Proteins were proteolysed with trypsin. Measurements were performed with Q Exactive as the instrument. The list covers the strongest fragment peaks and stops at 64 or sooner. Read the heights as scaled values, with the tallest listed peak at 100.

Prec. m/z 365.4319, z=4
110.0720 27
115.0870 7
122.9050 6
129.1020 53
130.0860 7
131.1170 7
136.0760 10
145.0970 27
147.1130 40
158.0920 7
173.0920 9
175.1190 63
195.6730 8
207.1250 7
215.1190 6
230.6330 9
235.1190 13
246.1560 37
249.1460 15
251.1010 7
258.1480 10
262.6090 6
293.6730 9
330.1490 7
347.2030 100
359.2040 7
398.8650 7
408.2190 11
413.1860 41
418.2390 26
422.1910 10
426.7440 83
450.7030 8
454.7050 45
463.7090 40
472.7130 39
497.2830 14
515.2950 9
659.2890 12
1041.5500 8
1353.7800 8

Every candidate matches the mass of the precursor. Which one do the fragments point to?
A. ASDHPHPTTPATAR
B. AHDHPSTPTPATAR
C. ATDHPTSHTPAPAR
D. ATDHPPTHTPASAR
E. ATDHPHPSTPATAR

The peptide is ATDHPHPSTPATAR (E). Number of matched b and y ions: 9 for A, 8 for B, 3 for C, 3 for D and 11 for E.

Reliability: 99%
Annotated peaks: 175.1190 (y1 +R), 246.1560 (y2 +A), 347.2030 (y3 +T), 418.2390 (y4 +A), 515.2950 (y5 +P), 258.1480 (y5^2+), 173.0920 (b2 +AT), 659.2890 (b6), 330.1490 (b6^2+), 422.1910 (b8^2+ +PS), 472.7130 (b9^2+ +T), 158.0920 (y1-17), 497.2830 (y5-18), 249.1460 (y5-18^2+), 413.1860 (b8-18^2+), 463.7090 (b9-18^2+), 145.0970 (a2), 207.1250 (int. HP-28), 235.1190 (int. HP), 110.0720 (immonium H)